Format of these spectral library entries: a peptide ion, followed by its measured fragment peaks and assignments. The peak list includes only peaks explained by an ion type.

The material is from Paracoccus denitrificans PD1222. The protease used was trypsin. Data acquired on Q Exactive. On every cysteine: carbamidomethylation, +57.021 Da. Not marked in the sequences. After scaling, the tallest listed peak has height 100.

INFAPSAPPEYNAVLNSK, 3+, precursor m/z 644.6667
136.076,"46" [Y immonium]
141.102,"5" [internal AP-CO]
143.118,"12" [internal AV-CO]
147.113,"14" [y1]
167.082,"12" [internal PS-H2O]
169.097,"9" [internal AP]
171.113,"11" [internal AV]
185.092,"9" [internal PS]
185.165,"9" [internal VL-CO]
191.118,"10" [internal FA-CO]
195.113,"12" [internal PP]
199.108,"4" [internal PE-CO]
200.139,"4" [a2]
211.108,"14" [b2-NH3]
213.160,"4" [internal VL]
216.135,"4" [y2-H2O]
219.112,"8" [internal FA]
227.103,"17" [internal PE]
228.135,"73" [b2]
234.124,"4" [internal NF-CO]
234.145,"27" [y2]
238.119,"27" [internal APS-H2O]
256.130,"21" [internal APS]
262.119,"13" [internal NF]
278.113,"4" [internal YN]
285.157,"5" [internal NAV]
324.156,"26" [internal PPE]
330.181,"11" [y3-H2O]
331.161,"4" [y3-NH3]
333.156,"16" [internal NFA]
348.190,"27" [y3]
375.203,"48" [b3]
418.248,"4" [a4]
446.240,"17" [b4]
461.273,"40" [y4]
487.218,"4" [internal PPEY]
560.344,"20" [y5]
567.795,"19" [y10^2+]
579.282,"5" [internal PSAPPE]
601.262,"10" [internal PPEYN]
607.319,"4" [y11-H2O^2+]
607.809,"11" [y11-NH3^2+]
612.312,"5" [b6-H2O]
616.319,"100" [y11^2+]
631.385,"17" [y6]
672.299,"5" [internal PPEYNA]
683.353,"10" [b7-H2O]
684.345,"14" [b7-NH3]
701.363,"18" [b7]
745.419,"25" [y7]
908.488,"26" [y8]
1020.507,"4" [y9-NH3]
1037.526,"9" [y9]
1117.550,"5" [y10-NH3]
1134.579,"38" [y10]
1231.636,"18" [y11]
Estimated confidence: almost certain